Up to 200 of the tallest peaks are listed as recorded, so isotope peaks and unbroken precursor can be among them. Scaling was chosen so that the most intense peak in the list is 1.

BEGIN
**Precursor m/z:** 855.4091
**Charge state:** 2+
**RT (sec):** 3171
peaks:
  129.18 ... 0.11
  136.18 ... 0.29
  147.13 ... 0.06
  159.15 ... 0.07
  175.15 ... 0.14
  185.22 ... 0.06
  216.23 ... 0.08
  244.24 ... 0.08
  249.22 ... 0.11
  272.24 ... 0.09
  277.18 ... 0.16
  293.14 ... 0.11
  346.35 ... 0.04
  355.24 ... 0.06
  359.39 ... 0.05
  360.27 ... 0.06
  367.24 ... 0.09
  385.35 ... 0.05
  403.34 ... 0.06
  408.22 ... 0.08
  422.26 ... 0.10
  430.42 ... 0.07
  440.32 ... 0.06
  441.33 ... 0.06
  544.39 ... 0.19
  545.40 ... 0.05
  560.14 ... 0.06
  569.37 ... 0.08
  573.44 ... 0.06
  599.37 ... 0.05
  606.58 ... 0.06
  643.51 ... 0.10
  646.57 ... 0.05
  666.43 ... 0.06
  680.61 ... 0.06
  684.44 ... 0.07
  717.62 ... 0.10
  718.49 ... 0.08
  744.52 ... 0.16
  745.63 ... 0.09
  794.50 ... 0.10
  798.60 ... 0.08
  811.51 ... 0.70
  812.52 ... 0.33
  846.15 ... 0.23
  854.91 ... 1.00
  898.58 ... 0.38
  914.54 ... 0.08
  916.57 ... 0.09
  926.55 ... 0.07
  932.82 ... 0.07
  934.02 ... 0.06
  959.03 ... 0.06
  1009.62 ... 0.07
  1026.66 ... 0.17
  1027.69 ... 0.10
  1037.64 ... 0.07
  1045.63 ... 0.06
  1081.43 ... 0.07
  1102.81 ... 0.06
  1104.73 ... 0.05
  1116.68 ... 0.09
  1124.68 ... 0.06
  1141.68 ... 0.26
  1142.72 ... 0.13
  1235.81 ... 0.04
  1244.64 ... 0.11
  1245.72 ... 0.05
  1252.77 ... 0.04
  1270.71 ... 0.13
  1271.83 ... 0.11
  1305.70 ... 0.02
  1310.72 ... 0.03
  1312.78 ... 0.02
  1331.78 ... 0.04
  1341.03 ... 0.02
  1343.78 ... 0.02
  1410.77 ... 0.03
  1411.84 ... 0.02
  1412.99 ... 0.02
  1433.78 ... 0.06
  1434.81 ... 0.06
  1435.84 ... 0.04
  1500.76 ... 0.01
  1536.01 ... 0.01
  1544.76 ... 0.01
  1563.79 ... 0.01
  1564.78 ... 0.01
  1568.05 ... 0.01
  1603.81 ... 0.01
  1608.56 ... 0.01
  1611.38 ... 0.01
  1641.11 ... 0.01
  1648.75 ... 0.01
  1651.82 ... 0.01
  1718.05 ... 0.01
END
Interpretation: EFYEDQSPAVNAAIR (prob. 0.99)
Modifications: none | Calculated mass: 1708.8057 Da | Matched intensity: 52% | Cleavages seen: 11 of 14 | Neutral mass: 1708.804 Da
Labelled peaks: y1 = 175.15, y3 = 359.39, y4 = 430.42, y5 = 544.39, y6 = 643.51, y8 = 811.51, y9 = 898.58, y10 = 1026.66, y11 = 1141.68, y12 = 1270.71, y13 = 1433.78, y13^2+ = 717.62, b2 = 277.18, b3 = 440.32, b4 = 569.37, b5 = 684.44, y10-NH3 = 1009.62, y11-NH3 = 1124.68, y12-H2O = 1252.77, y14-NH3 = 1563.79, b3-H2O = 422.26, b5-H2O = 666.43, a2 = 249.22, y8-NH3 or b6-H2O = 794.50, parent-H2O^2+ = 846.15, immonium Y = 136.18, y5 iso1 = 545.40, y8 iso1 = 812.52, y10 iso1 = 1027.69, y11 iso1 = 1142.72, y12 iso1 = 1271.83, y13 iso1 = 1434.81, y14-NH3 iso1 = 1564.78

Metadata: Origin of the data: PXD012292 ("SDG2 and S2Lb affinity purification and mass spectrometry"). The sample under study is from Arabidopsis thaliana. Recorded for this sample: material: seedlings; time: 10 days old. Protease for the digest: trypsin. Source instrument: Orbitrap Fusion. Fragment masses are of low resolution, good to about 0.5 m/z.